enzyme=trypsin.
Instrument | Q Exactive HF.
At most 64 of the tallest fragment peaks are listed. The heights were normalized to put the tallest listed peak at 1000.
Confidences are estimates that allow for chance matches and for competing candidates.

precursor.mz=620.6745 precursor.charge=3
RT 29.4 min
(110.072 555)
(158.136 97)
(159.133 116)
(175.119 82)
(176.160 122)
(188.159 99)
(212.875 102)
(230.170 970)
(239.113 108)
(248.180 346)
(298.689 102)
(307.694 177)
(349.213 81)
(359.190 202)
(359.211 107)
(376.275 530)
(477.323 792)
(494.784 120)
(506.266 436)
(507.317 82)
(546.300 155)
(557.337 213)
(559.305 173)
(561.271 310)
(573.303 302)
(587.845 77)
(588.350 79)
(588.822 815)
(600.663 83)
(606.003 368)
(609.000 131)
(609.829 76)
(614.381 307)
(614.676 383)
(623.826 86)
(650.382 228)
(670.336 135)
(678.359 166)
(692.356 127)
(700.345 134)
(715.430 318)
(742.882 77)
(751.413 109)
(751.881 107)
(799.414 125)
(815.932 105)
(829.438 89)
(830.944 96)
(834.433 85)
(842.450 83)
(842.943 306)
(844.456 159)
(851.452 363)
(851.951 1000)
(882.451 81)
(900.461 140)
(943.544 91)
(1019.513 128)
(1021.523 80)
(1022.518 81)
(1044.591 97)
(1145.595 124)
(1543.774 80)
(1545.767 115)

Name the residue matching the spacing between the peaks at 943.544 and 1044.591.
The gap comes to 101.047. The residue that fits is threonine (T), residue mass 101.048.

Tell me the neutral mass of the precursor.
M = (m/z − 1.00728) × 3 = 1859.002 Da.

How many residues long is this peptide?
Peptide length = 12 residues.

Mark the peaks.
mz,ion
376.28,y1
477.32,y2
614.38,y3
307.69,y3++
715.43,y4
943.54,y6
1044.59,y7
650.38,y9++
751.41,y11++
359.21,b1
561.27,b3
359.19,b4++
1145.60,b8
573.30,b8++
623.83,b9++
692.36,b10++
742.88,b11++
298.69,y3-H2O++
349.21,y4-H2O++
700.35,b4-NH3
799.41,b5-NH3
900.46,b6-NH3
614.68,parent-H2O+++
239.11,int TH
110.07,immonium H
230.17,intact tag

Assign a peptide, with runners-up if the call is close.
[+229.1629]-ESDRVTVETHTK[+229.1629] - 99%

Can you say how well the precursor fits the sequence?
Theory gives m/z 620.6791; the error is then -7.4 ppm.

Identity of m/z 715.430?
m/z 715.430 is labelled y4, which refers to the last 4 residues (THTK), charge 1+.

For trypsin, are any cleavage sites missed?
1 skipped, after R4.

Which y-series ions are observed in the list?
y1, y2, y3, y4, y6, y7, y9 and y11.